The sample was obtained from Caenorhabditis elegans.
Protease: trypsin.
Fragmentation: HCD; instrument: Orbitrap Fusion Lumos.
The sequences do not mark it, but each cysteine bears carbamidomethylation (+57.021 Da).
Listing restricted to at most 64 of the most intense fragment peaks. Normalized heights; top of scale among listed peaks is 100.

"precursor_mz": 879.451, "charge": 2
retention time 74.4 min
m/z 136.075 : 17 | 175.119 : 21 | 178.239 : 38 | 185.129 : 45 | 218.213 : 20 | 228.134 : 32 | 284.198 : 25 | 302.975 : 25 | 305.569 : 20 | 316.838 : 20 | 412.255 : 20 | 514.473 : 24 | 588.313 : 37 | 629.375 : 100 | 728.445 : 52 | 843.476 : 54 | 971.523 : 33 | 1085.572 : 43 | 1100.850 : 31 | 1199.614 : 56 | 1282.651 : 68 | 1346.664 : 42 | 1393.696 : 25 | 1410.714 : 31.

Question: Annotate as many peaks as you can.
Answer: {"y1": 175.119, "y6": 629.375, "y7": 728.445, "y8": 843.476, "y9": 971.523, "y10": 1085.572, "y11": 1199.614, "y12": 1346.664, "b2": 185.129, "b3": 284.198, "b4": 412.255, "y12-CH4SO": 1282.651, "y13-CH4SO": 1410.714, "int. VQ": 228.134}

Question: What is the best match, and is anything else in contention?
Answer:
#1 AIVQM(+15.99)NNQDVGGQLVR | 0.99

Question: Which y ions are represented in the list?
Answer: y1, y6, y7, y8, y9, y10, y11 and y12.

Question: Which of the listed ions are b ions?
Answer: b2, b3 and b4.